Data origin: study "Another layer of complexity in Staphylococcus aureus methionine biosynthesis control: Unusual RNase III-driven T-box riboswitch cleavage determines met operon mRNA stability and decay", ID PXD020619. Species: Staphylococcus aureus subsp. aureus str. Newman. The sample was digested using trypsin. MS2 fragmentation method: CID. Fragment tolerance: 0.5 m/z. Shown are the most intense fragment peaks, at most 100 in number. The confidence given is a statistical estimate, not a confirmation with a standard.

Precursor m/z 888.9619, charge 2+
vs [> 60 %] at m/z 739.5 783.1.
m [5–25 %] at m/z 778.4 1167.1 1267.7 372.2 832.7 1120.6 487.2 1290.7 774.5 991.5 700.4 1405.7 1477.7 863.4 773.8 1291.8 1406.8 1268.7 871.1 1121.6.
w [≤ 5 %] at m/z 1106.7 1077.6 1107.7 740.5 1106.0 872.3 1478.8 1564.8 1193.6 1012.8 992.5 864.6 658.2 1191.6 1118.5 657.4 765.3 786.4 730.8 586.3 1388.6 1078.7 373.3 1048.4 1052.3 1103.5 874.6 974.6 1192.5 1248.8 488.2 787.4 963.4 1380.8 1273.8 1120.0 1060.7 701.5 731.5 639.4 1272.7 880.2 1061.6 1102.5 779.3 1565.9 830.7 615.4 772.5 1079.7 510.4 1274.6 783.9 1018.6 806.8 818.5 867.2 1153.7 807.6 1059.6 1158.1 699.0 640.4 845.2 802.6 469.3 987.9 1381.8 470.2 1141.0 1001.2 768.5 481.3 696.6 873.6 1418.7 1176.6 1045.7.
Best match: VLSPLFEQYNVDPQK
ID confidence: high
Formula: C82H125N19O25 | Monoisotopic mass: 1775.9094 Da | Precursor mass error: -0.1 ppm | Intensity explained: 65% | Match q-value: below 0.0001 | From protein: Haloacid dehalogenase-like hydrolase (NWMN_0517, A0A0H3K6G3) | Position in protein: 160-174
Fragment assignments:
* 372.2 = y_3
* 487.2 = y_4
* 586.3 = y_5
* 700.4 = y_6
* 863.4 = y_7
* 991.5 = y_8
* 1120.6 = y_9
* 1267.7 = y_10
* 1477.7 = y_12
* 739.5 = y_12^2
* 1564.8 = y_13
* 783.1 = y_13^2
* 657.4 = b_6
* 786.4 = b_7
* 1077.6 = b_9
* 1191.6 = b_10
* 1290.7 = b_11
* 1405.7 = b_12
* 974.6 = y_8-17
* 1103.5 = y_9-17
* 1388.6 = b_12-17
* 373.3 = y_3 iso1
* 488.2 = y_4 iso1
* 701.5 = y_6 iso1
* 864.6 = y_7 iso1
* 992.5 = y_8 iso1
* 1078.7 = b_9 iso1
* 1121.6 = y_9 iso1
* 1192.5 = b_10 iso1
* 1268.7 = y_10 iso1
* 1291.8 = b_11 iso1
* 1406.8 = b_12 iso1
* 1478.8 = y_12 iso1
* 1565.9 = y_13 iso1